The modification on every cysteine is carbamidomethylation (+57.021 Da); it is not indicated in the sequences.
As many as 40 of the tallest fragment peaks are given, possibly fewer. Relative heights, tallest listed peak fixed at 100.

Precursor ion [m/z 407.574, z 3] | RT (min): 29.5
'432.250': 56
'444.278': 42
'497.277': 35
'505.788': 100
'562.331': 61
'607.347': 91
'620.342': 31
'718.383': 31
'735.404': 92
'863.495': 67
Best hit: PIFKQYSLPK - very high, 99%
Share of listed intensity explained: 95%
Bonds covered: 6 of 9
Measured neutral mass: 1219.700 Da
Peptide ends: one end was not made by the enzyme
Annotated peaks: 444.278 [y4]; 607.347 [y5]; 735.404 [y6]; 863.495 [y7]; 432.250 [y7++]; 505.788 [y8++]; 562.331 [y9++]; 718.383 [y6-NH3]; 497.277 [y8-NH3++]

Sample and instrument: Source organism: Arabidopsis thaliana. Sample details: strain: Col-0; time: 2.5 weeks growth; medium: soil, 16 hour photoperiod. Cleaved with trypsin. The experiment used Q Exactive as its mass spectrometer.